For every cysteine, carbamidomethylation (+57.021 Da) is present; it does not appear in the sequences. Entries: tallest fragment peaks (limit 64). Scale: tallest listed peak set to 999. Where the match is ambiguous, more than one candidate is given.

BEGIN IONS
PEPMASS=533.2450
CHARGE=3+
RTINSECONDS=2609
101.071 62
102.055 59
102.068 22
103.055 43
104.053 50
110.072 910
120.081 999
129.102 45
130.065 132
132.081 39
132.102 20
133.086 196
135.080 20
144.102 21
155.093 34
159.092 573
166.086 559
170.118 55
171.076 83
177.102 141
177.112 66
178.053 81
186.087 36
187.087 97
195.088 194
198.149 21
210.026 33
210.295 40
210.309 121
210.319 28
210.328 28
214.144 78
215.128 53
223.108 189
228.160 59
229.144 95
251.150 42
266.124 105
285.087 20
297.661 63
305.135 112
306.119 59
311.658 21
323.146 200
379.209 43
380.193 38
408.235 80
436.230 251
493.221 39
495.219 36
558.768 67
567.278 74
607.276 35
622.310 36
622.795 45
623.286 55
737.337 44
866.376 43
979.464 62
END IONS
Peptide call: HGQLWDELHQMGF
Reliability: high, 99%
Theoretical neutral mass: 1596.7143 Da; Precursor mass error: -0.7 ppm; Explained intensity: 72%; Cleavages seen: 11 of 12; Measured neutral mass: 1596.713 Da; Residues whose order the peaks leave open: H1-G2
Peak assignments: 120.081 -> immonium F | 110.072 -> immonium H | 159.092 -> immonium W | 166.086 -> y_1 | 436.230 -> b_4 | 323.146 -> b_3 | 195.088 -> b_2 | 223.108 -> y_2 | 305.135 -> b_3-H2O | 266.124 -> int. HQ | 408.235 -> a_4 | 558.768 -> b_9++ | 979.464 -> b_8 | 101.071 -> immonium Q | 102.055 -> immonium E | 306.119 -> b_3-NH3 | 104.053 -> immonium M | 622.795 -> b_10++ | 737.337 -> b_6 | 866.376 -> b_7 | 379.209 -> int. LHQ | 251.150 -> int. LH | 380.193 -> int. ELH | 186.087 -> int. GQ | 495.219 -> int. DELH | 622.310 -> b_5 | 311.658 -> b_5++

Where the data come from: Species sampled: Macrostomum lignano. Sample details: strain: DV1; material: adhesive footprints. The protein sample was treated with chymotrypsin for digestion. These are HCD spectra acquired on Q Exactive.